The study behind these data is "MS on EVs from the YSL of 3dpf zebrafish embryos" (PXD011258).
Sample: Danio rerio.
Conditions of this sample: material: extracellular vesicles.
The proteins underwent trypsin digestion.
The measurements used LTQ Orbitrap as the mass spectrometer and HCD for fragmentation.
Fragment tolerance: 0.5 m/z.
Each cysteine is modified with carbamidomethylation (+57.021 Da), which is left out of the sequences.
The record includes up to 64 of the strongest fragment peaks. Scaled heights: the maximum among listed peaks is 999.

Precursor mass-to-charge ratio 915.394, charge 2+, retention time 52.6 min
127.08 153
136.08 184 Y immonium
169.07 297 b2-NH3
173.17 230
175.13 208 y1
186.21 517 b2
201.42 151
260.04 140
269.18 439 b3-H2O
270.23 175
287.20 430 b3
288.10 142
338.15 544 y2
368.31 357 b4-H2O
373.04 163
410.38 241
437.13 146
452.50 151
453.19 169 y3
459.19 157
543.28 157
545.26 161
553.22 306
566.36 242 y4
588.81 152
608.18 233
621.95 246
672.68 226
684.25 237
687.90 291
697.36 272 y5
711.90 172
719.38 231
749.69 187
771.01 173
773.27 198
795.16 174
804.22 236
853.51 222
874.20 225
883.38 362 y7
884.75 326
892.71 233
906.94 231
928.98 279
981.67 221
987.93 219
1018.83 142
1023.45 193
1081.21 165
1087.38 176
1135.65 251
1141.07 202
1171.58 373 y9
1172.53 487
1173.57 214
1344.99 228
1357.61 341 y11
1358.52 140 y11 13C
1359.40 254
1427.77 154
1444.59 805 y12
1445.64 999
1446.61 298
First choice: GQTVSGECQGEMLDYR (99%)
Calculated mass: 1828.7720 Da
Bond coverage: 11 of 15
From protein: Golgi apparatus protein 1 (glg1a, A0A8M1PU45)
Precursor neutral mass: 1828.773 Da
Stretches of unproven order: G1-Q2, G6-E7, C8-Q9, G10-E11